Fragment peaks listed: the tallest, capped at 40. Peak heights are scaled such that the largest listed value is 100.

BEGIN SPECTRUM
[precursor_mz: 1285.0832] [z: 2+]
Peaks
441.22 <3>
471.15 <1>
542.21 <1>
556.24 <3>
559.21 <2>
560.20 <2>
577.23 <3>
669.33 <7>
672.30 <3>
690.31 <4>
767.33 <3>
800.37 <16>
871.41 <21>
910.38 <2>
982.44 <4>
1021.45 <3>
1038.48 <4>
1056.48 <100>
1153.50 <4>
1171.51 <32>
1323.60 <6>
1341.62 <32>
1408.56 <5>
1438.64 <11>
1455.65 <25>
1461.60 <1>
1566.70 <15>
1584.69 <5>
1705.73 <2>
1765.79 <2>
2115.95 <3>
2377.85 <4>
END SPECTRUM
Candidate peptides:
- SEGSYAIYNENGLDGQAMLDYMK - probable
Elemental formula: C110H165N27O40S2; Intensity explained: 89%; Backbone bonds with an ion: 10 of 22; Neutral mass: 2568.152 Da; Stretches of unproven order: S1-N9, G12-L13, G15-Q16, Y21-K23
Ions assigned: {"y9": 1056.48, "y12": 1341.62, "y10": 1171.51, "y13": 1455.65, "y7": 871.41, "y6": 800.37, "y14-18": 1566.70, "y13-17": 1438.64, "y5": 669.33, "y12-18": 1323.60, "y14": 1584.69, "b7-18": 690.31, "y9-18": 1038.48, "y10-18": 1153.50, "y8-17": 982.44, "y4": 556.24, "y3": 441.22, "b6-18": 577.23}

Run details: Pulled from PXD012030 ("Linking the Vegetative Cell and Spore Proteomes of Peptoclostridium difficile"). The material is from Clostridioides difficile 630. The study compares the proteomes of Peptoclostridium difficile vegetative cells and spores. 15N-labelled vegetative cells are mixed with unlabelled spores for relative quantification of proteins shared or specific to each cell form. Protein digestion was performed with trypsin.